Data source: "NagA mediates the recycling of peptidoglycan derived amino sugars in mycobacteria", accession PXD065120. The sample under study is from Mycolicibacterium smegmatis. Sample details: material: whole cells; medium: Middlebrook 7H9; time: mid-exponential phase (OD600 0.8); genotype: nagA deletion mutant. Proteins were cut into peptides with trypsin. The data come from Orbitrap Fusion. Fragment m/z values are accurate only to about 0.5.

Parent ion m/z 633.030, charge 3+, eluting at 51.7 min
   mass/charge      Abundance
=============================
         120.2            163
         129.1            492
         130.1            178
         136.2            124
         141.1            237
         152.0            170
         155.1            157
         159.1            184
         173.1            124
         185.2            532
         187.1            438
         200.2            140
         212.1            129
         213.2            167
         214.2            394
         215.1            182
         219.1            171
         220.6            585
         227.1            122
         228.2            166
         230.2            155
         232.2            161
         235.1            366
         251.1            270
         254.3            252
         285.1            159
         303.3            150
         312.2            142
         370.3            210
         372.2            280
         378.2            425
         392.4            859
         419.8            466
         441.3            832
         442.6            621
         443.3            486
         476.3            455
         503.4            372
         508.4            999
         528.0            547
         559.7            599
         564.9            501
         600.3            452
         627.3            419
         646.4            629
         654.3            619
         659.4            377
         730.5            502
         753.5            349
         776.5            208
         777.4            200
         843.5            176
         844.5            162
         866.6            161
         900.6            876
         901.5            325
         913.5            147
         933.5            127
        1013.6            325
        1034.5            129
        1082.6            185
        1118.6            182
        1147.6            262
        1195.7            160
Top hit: RLVYGGHTIGLALAQATR - 90%
Theoretical neutral mass: 1896.0694 Da
Explained intensity: 29%
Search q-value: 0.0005
Taxon: Mycolicibacterium smegmatis
Precursor neutral mass: 1896.068 Da
Order not fixed by the main ion series: R1-V3, Y4-G6, L13-R18
Fragment matches: y6 at 659.4; y7 at 730.5; y8 at 843.5; y9 at 900.6; y10 at 1013.6; b3++ at 185.2; b6 at 646.4; b7++ at 392.4; b10++ at 528.0; a1 at 129.1; precursor-H2O+++ at 627.3; immonium Y at 136.2; y9 isotope at 901.5